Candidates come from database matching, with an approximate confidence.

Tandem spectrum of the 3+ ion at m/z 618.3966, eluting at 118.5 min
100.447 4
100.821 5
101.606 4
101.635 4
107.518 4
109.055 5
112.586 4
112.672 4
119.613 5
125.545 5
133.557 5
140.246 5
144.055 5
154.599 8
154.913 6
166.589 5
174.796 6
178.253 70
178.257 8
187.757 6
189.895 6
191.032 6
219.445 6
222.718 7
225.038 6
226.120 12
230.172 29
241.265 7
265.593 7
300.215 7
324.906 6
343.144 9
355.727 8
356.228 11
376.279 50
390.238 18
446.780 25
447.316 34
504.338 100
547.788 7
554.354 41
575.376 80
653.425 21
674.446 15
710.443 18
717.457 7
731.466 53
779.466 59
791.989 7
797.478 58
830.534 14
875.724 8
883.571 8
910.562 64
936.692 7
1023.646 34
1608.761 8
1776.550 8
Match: (+229.16)-GPGLVGSLLVGVAGAK(+229.16) [0.99]
Monoisotopic mass: 1852.1552 Da
Mass error: +6.9 ppm
Intensity explained: 64%
Backbone bonds with an ion: 12 of 15
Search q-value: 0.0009
From protein: tRNA N6-adenosine threonylcarbamoyltransferase (tsaD, Q24QC9)
Position in protein: 88-103
Measured neutral mass: 1852.168 Da
Specificity: one end was not made by the enzyme
Stretches of unproven order: G1-L4
Peak assignments:
- y1, 376.279
- y2, 447.316
- y3, 504.338
- y4, 575.376
- y5, 674.446
- y6, 731.466
- y7, 830.534
- b4, 554.354
- b5, 653.425
- b6, 710.443
- b7, 797.478
- b8, 910.562
- b9, 1023.646
- b7-18, 779.466
- intact tag, 230.172

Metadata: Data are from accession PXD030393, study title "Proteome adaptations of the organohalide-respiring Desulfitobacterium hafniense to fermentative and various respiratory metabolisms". This one is from Desulfitobacterium hafniense DCB-2. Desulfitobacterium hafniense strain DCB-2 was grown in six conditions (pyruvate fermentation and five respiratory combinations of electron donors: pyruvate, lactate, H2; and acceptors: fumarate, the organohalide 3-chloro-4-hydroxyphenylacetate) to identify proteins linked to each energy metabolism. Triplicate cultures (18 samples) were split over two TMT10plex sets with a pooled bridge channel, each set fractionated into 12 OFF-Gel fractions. The digesting enzyme was trypsin. Fragmentation was carried out by HCD, with Orbitrap Fusion Lumos as the instrument.